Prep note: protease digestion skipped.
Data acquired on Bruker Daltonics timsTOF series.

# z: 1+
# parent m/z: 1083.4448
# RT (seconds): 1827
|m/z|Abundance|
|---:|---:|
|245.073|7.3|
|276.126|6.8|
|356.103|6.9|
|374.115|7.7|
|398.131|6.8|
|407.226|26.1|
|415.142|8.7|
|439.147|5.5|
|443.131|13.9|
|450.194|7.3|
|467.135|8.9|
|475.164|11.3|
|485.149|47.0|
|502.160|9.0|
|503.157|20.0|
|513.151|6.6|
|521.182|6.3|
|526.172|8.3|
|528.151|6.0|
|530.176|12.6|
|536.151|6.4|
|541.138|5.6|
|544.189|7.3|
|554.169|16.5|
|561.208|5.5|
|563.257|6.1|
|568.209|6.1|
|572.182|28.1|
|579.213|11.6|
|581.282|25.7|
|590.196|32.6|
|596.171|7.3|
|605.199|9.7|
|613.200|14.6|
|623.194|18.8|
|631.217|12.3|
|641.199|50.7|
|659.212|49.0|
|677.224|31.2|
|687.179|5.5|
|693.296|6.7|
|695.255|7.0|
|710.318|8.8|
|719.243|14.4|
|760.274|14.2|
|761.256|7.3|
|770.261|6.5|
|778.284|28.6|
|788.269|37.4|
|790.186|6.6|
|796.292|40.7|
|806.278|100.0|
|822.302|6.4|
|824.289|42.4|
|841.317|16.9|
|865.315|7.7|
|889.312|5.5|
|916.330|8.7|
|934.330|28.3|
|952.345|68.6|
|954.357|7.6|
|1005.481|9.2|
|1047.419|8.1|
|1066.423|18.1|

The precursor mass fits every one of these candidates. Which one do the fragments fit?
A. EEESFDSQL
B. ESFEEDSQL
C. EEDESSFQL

C - EEDESSFQL.

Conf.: 0.99
Fragment ions: {"245.073": "int. ED", "374.115": "b3+", "407.226": "y3+", "450.194": "int. SSFQ", "475.164": "a4+", "485.149": "b4-H2O+", "503.157": "b4+", "572.182": "b5-H2O+", "581.282": "y5+", "590.196": "b5+", "659.212": "b6-H2O+", "677.224": "b6+", "693.296": "y6-NH3+", "710.318": "y6+", "796.292": "a7+", "806.278": "b7-H2O+", "824.289": "b7+", "934.330": "b8-H2O+", "952.345": "b8+", "1066.423": "p-NH3+"}